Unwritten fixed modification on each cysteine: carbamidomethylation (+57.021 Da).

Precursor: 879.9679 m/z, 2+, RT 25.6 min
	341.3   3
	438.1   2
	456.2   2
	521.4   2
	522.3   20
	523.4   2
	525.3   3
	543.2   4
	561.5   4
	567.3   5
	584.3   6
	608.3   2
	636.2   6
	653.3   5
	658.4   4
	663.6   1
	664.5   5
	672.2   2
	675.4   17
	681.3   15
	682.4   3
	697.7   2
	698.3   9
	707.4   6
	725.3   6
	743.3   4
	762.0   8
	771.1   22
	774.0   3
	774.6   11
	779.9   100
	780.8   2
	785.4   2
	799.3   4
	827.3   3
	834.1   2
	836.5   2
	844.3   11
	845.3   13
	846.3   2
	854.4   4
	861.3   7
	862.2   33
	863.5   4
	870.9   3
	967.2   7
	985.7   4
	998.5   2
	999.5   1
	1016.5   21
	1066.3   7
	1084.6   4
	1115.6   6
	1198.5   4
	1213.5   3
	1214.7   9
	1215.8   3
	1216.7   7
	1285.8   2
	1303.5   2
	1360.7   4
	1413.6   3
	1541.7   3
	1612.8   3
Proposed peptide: SLPTGSTVEIVNSQQAK
Estimated probability: 0.99
PTMs: none
Chemical formula: C74H127N21O28
Error: +3.0 ppm
Bonds covered: 9 of 16
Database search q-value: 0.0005
Neutral mass: 1757.921 Da
Residues the ladder does not order: P3-T4, G5-S6, E9-V11, N12-Q14, Q15-A16
Ions assigned: 675.4 is y_6; 1016.5 is y_9 +EIV; 1115.6 is y_10 +V; 1216.7 is y_11 +T; 1360.7 is y_13 +GS; 681.3 is y_13++; 779.9 is y_15++ +PT; 836.5 is y_16++ +L; 743.3 is b_8; 1084.6 is b_11 +EIV; 1413.6 is b_14 +NSQ; 1612.8 is b_16 +QA; 658.4 is y_6-NH3; 998.5 is y_9-H2O; 771.1 is y_15-H2O++; 525.3 is b_6-H2O; 725.3 is b_8-H2O; 854.4 is b_9-H2O

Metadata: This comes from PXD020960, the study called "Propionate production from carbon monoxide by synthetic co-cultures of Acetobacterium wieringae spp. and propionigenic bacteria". The study's record names Acetobacterium wieringae and Anaerotignum neopropionicum DSM 3847. The protease here was trypsin. Fragmentation by CID; spectra measured on LTQ Orbitrap. The fragment scans are low resolution (about ±0.5 m/z).